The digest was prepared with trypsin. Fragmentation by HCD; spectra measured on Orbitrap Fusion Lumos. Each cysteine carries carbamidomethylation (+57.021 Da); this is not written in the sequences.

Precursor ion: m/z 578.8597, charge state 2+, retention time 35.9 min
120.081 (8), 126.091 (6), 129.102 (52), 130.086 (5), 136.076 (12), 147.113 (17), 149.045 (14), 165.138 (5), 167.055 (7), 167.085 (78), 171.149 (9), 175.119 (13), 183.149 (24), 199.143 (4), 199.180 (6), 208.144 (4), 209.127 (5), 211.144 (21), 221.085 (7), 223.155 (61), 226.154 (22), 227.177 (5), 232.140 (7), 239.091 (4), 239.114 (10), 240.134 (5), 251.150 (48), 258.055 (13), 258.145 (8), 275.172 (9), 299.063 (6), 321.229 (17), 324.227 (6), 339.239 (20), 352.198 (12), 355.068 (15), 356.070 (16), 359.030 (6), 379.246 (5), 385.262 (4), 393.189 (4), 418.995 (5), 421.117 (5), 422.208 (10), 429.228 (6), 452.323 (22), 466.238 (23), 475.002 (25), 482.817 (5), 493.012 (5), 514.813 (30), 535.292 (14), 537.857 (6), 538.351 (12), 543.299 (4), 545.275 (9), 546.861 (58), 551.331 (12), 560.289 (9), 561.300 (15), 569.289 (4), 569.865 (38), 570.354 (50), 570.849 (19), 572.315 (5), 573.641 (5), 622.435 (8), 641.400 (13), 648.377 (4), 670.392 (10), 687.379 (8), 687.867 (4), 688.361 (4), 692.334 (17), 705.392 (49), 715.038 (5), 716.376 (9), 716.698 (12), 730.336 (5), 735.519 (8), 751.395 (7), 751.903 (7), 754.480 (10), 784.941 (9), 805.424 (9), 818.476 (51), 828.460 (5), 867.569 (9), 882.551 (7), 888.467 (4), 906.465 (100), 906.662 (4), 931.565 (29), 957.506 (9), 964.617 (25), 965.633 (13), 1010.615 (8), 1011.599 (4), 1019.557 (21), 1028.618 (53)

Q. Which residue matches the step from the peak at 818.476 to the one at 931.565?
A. The interval measures 113.089 and matches leucine or isoleucine (L/I), residue mass 113.084.

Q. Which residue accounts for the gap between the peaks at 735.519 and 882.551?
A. The peaks are 147.032 apart, matching methionine (M) with oxidation with residue mass 147.035.

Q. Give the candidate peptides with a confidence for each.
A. KPIIGILM[+15.9949]QK, almost certain, 99%

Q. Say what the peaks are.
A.
129.10  y1-H2O
130.09  y1-NH3
147.11  y1
208.14  b2-H2O
209.13  b2-NH3
226.15  b2
258.15  y2-NH3
275.17  y2
321.23  b3-H2O
324.23  internal PII
339.24  b3
422.21  y3
452.32  b4
482.82  y9-CH4SO²⁺
514.81  y9²⁺
535.29  y4
546.86  parent-CH4SO²⁺
570.35  parent-NH3²⁺
622.44  b6
641.40  y6-CH4SO
648.38  y5
688.36  y6-NH3
705.39  y6
735.52  b7
754.48  y7-CH4SO
818.48  y7
867.57  y8-CH4SO
882.55  b8
931.57  y8
964.62  y9-CH4SO
1010.62  b9
1011.60  y9-NH3
1028.62  y9